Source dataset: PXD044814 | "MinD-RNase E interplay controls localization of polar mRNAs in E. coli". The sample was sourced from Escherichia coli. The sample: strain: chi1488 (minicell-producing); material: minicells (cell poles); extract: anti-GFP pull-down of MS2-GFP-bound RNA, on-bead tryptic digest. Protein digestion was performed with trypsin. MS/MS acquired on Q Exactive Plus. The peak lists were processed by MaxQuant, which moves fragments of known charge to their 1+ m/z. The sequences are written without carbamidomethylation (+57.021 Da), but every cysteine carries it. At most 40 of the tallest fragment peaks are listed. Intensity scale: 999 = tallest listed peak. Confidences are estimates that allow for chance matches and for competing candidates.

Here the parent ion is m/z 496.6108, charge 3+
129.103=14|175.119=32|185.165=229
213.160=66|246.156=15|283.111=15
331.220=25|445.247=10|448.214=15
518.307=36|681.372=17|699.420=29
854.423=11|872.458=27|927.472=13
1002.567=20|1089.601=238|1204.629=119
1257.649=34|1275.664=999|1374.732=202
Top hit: LVADSITSQLERR [very strong]
Modifications: none
Monoisotopic mass: 1486.8104 Da
Mass error: +0.1 ppm
Explained intensity: 92%
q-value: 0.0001
Protein: Small ribosomal subunit protein uS3 (rpsC, P0A7V5)
Position in protein: 115-127
Order taken from the database: T7-E11
Annotation:
y1: 175.119
a2: 185.165
b2: 213.160
y2: 331.220
y7^2: 445.247
y7-17: 872.458
y8: 1002.567
y9: 1089.601
y10: 1204.629
y11-18: 1257.649
y11: 1275.664
y12: 1374.732